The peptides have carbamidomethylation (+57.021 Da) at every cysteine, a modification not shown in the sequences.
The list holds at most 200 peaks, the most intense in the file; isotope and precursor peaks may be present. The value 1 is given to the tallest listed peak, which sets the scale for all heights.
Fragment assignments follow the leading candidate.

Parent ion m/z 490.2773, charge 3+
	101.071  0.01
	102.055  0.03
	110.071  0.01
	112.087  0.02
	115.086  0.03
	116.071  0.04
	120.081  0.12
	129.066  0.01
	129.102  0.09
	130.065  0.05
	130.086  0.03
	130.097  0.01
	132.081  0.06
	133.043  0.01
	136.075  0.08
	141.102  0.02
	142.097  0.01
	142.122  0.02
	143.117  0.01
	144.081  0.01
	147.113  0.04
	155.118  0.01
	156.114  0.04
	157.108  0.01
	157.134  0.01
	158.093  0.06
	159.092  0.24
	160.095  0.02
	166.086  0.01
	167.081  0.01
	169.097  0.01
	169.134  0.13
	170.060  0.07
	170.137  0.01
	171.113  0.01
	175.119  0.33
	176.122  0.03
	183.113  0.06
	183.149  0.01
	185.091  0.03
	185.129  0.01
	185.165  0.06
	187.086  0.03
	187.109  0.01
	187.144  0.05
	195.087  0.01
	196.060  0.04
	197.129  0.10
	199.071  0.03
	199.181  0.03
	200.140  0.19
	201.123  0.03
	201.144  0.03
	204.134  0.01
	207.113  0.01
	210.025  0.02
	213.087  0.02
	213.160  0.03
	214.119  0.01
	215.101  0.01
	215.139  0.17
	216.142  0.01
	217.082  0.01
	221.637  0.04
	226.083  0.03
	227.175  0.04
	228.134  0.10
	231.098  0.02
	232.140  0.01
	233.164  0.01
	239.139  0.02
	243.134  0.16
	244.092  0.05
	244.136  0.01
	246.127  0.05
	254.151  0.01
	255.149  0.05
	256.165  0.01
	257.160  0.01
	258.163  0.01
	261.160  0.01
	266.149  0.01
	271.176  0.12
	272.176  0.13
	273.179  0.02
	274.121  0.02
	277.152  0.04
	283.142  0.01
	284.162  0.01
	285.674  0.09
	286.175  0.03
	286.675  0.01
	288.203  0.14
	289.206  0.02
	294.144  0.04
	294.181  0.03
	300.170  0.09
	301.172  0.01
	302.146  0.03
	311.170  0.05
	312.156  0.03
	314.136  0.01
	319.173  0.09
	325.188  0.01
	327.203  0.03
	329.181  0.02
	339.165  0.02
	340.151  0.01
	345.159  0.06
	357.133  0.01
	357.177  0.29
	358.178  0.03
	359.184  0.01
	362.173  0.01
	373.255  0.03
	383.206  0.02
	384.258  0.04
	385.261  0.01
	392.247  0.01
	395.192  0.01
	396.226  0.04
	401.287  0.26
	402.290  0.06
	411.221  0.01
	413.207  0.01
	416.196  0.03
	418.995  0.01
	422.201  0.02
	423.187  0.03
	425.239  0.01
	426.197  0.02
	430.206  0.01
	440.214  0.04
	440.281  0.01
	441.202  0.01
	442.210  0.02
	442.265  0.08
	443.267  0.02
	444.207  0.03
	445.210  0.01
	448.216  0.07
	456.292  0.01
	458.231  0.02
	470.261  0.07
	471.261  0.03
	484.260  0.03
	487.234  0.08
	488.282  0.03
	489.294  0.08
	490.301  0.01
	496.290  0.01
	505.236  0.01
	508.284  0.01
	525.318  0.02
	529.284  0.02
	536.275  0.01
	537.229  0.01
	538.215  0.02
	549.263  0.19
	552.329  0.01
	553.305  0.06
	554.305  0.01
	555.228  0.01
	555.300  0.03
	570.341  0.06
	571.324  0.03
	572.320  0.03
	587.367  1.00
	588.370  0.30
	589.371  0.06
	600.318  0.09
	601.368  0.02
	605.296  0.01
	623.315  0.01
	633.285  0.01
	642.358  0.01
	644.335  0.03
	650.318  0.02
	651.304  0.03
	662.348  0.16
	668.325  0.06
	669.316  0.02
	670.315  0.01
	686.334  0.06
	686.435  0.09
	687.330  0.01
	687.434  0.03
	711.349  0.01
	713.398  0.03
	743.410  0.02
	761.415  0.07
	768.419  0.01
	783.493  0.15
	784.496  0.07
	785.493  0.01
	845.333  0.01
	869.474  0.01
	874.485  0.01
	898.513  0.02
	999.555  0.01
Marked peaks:
175.119 y1
288.203 y2
401.287 y3
587.367 y4
686.435 y5
783.493 y6
392.247 y6^2
898.513 y7
999.555 y8
243.134 b2
357.177 b3
470.261 b4
686.334 b6
157.108 y1-18
158.093 y1-17
271.176 y2-17
384.258 y3-17
570.341 y4-17
285.674 y4-17^2
339.165 b3-18
340.151 b3-17
668.325 b6-18
215.139 a2
329.181 a3
442.265 a4
169.134 internal PV-28
185.091 internal DP-28
197.129 internal PV
199.071 internal TD-18
199.181 internal LL-28
200.140 internal NI-28
213.087 internal DP
217.082 internal TD
226.083 internal EN-18
227.175 internal LL
228.134 internal NI
244.092 internal EN
272.176 internal WL-28
300.170 internal WL
312.156 internal DPV
314.136 internal TDP
383.206 internal PVW
444.207 internal NITD
496.290 internal PVWL
102.055 immonium E
112.087 immonium R-17
159.092 immonium W
160.095 immonium W 13C
170.137 internal PV-28 13C
176.122 y1 13C
201.144 internal NI-28 13C
216.142 a2 13C
244.136 b2 13C
273.179 internal WL-28 13C
286.175 y4-17^2 13C
286.675 y4-17^2 13C2
289.206 y2 13C
301.172 internal WL 13C
358.178 b3 13C
359.184 b3 13C2
385.261 y3-17 13C
402.290 y3 13C
443.267 a4 13C
445.210 internal NITD 13C
471.261 b4 13C
588.370 y4 13C
589.371 y4 13C2
687.434 y5 13C
784.496 y6 13C
785.493 y6 13C2
Peptide: LENITDPVWLLR
Probability: 99%
PTMs: none
Molecular formula: C68H109N17O19
Calculated monoisotopic mass: 1467.8086 Da
Matched intensity: 60%
Bond coverage: 10 of 11
Protein match: T-complex protein 11 homolog (TCP11, Q8WWU5)
Residues: 182-193
Measured neutral mass: 1467.810 Da

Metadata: The sample is from Homo sapiens. Experimental condition: material: ejaculated spermatozoa. Protease used: trypsin. MS2 fragmentation method: HCD.